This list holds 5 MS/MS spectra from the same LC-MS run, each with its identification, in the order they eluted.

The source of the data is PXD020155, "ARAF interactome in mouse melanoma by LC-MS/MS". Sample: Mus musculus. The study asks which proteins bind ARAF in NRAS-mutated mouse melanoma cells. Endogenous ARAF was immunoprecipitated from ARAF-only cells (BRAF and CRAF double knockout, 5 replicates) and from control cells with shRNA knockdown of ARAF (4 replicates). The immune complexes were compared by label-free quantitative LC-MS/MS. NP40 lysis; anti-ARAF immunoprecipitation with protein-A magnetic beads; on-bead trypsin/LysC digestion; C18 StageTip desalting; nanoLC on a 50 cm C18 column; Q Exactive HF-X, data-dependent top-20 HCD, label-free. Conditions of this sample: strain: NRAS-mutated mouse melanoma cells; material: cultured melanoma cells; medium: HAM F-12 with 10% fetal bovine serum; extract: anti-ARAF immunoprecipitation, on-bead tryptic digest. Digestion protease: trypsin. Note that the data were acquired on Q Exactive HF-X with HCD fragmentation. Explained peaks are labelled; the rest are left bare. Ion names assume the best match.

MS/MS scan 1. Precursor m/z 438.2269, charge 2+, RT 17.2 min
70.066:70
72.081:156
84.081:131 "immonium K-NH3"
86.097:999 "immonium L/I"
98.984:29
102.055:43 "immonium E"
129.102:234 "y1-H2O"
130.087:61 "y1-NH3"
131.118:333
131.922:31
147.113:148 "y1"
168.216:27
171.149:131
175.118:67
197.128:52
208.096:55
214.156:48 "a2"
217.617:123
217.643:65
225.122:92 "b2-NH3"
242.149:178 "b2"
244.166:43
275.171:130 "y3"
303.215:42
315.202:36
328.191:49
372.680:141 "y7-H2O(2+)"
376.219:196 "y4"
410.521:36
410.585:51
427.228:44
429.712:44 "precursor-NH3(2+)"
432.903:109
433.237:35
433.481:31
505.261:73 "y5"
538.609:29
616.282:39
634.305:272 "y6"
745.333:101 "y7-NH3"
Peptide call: LQEETGAK
Confidence in the match: 0.90
Not ruled out: n/a
Chemical formula: C36H62N10O15
Precursor mass error: -0.4 ppm
Share of listed intensity explained: 63%
Bond coverage: 5 of 7
Order taken from the database: L1-Q2, G6-A7

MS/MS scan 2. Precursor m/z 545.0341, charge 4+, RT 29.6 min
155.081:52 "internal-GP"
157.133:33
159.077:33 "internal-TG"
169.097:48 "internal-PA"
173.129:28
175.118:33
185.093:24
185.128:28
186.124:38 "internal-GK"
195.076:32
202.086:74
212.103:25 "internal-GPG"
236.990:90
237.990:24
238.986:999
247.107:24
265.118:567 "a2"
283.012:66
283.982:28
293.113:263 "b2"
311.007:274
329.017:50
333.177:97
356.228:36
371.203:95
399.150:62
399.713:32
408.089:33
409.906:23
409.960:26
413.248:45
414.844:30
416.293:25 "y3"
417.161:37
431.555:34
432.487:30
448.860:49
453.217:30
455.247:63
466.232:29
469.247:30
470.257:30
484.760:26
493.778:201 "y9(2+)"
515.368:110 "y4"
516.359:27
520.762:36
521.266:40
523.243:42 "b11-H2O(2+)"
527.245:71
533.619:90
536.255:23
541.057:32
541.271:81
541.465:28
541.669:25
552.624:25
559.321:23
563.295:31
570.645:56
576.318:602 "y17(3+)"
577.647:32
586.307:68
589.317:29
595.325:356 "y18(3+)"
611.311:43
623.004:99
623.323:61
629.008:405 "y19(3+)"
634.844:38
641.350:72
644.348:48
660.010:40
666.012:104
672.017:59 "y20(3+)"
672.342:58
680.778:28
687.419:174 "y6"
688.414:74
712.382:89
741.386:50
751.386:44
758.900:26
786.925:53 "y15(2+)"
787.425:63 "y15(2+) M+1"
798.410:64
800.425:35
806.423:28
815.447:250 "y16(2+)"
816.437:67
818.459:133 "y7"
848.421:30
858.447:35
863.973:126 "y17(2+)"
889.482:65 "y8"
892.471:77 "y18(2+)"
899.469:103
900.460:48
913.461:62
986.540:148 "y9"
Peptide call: YETGPGGTSRGKPAMGDVLRK
Confidence in the match: 0.99
Not ruled out: n/a
Chemical formula: C92H153N29O30S
Precursor mass error: +0.6 ppm
Share of listed intensity explained: 45%
Bond coverage: 12 of 20
Protein's organism: Mus musculus
Order taken from the database: G7-K12, G16-D17, L19-K21

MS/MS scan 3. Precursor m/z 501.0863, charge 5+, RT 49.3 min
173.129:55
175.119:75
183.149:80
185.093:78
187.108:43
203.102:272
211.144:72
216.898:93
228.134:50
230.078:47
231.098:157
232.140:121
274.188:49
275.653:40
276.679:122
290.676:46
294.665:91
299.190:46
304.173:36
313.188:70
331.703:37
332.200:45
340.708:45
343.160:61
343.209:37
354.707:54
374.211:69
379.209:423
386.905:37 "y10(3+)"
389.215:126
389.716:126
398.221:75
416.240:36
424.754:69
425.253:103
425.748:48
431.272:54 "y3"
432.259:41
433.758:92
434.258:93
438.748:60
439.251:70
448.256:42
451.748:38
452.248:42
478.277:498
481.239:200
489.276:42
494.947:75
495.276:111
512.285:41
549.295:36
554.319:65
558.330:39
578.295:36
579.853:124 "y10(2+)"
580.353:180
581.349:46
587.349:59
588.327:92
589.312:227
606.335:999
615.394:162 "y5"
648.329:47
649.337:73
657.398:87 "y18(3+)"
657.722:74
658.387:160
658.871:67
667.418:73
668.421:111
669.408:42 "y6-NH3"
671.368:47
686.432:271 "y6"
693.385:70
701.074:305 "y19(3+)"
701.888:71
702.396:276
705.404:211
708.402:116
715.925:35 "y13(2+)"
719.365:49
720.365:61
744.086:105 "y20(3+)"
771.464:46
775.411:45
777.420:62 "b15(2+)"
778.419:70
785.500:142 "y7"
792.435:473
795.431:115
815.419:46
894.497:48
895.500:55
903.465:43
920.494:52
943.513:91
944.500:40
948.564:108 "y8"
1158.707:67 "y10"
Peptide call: AVTEMNGRIVGSKPLYVALAQRK
Confidence in the match: 0.90
Not ruled out: n/a
Chemical formula: C110H189N33O31S
Precursor mass error: +0.1 ppm
Share of listed intensity explained: 15%
Bond coverage: 10 of 22
Protein's organism: Mus musculus
Order taken from the database: A1-T3, N6-V10, G11-K13, P14-L15, L19-A20, Q21-K23
Another precursor seems to contribute: PSKGPLQSVQVFGR/3 at m/z 500.62, with 175.119 y1, 185.093 b2, 232.140 y2, 313.188 b3, 379.209 y3, 478.277 y4, 606.335 y5, 705.404 y6, 708.402 b7, 792.435 y7, 795.431 b8, 920.494 y8

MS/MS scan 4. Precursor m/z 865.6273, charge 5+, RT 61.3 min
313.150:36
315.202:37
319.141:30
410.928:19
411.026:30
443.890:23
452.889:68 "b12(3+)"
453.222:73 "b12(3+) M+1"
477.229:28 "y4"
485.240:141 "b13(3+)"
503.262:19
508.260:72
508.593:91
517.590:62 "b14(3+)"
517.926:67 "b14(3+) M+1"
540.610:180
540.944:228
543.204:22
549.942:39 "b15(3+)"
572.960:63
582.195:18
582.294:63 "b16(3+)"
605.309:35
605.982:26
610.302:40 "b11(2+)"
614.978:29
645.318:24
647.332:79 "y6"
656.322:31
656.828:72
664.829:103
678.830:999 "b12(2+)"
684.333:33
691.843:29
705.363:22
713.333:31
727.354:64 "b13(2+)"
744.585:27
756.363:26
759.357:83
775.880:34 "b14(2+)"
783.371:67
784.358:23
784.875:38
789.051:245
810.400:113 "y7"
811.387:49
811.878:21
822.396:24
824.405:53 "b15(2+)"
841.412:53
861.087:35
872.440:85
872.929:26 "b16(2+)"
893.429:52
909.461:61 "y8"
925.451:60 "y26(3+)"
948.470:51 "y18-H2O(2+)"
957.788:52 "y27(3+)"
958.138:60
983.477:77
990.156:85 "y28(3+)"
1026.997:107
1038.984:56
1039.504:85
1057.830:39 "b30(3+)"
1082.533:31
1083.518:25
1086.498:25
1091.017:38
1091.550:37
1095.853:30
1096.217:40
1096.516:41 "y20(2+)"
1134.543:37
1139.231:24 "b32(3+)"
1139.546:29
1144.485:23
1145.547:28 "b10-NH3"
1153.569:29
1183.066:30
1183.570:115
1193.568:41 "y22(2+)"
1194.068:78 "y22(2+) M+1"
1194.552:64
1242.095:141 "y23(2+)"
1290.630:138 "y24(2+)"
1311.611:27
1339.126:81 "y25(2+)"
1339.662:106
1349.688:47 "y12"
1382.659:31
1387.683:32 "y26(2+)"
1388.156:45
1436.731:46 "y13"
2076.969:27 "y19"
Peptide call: RGPSRYGPQYGHPPPPPPPPDYGPHADSPVLMVYGLDQSK
Confidence in the match: 0.90
Not ruled out: n/a
Chemical formula: C197H287N53O56S
Precursor mass error: +1.0 ppm
Share of listed intensity explained: 48%
Bond coverage: 17 of 39
Protein's organism: Mus musculus
Order taken from the database: R1-G11, Y22-D27, P29-V30, L31-M32, G35-L36, D37-K40

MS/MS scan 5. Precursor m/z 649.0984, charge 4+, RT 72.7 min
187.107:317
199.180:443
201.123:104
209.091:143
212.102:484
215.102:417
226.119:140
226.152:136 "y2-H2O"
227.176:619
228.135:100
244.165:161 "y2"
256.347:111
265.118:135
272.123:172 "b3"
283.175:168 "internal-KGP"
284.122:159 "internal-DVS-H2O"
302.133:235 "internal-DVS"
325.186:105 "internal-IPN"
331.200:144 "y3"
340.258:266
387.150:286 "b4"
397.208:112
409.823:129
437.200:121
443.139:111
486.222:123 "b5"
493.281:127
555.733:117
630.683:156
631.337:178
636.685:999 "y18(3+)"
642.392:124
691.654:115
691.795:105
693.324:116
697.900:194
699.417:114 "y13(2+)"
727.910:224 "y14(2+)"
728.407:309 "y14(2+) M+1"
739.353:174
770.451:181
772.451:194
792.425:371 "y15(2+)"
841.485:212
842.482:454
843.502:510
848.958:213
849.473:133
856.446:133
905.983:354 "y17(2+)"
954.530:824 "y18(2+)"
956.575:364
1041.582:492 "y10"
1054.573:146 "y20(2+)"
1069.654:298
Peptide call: GDVDVSIPNIEGDLKGPSLDIKSPK
Confidence in the match: 0.90
Not ruled out: n/a
Chemical formula: C113H189N29O40
Precursor mass error: -0.1 ppm
Share of listed intensity explained: 41%
Bond coverage: 11 of 24
Protein's organism: Mus musculus
Order taken from the database: G1-V3, S6-I7, N9-I10, D13-K15, G16-K22, P24-K25